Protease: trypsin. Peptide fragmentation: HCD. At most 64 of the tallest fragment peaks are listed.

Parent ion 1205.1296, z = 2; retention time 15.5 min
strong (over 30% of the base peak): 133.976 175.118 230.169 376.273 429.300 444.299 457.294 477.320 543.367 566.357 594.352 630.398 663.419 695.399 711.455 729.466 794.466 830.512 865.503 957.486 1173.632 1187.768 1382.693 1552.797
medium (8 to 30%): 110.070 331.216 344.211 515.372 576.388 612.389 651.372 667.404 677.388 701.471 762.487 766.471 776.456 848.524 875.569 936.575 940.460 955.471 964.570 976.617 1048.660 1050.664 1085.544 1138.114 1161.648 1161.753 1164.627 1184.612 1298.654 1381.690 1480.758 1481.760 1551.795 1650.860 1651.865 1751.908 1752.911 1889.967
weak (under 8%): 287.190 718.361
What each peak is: 175.118 y1 +R, 718.361 y7, 957.486 y10 +PAA, 1085.544 y12 +GA, 1184.612 y13 +V, 1298.654 y14 +N, 287.190 b1 +[+229.1629]-G, 344.211 b2 +G, 457.294 b3 +L, 594.352 b4 +H, 695.399 b5 +T, 794.466 b6 +V, 865.503 b7 +A, 964.570 b8 +V, 940.460 y10-NH3, 1381.690 y15-CH4SO, 1480.758 y16-CH4SO, 1551.795 y17-CH4SO, 1650.860 y18-CH4SO, 1751.908 y19-CH4SO, 677.388 b5-H2O, 776.456 b6-H2O, 1161.648 b10-CH4SO, 429.300 a3, 566.357 a4, 667.404 a5, 766.471 a6, 936.575 a8, 110.070 imm H, 230.169 cleaved tag, 1382.693 y15-CH4SO isotope, 1481.760 y16-CH4SO isotope, 1552.797 y17-CH4SO isotope, 1651.865 y18-CH4SO isotope
Peptide matches:
1. [+229.1629]-GGLHTVAVM[+15.9949]NVGAPAAGMNAAVR - 99%
Chemical formula: C99[13C]4H174N31[15N]O30S2 | Calculated mass: 2408.2620 Da | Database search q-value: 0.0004 | Measured neutral mass: 2408.245 Da | Residues whose order the peaks leave open: G12-A13, P14-A16, G17-V22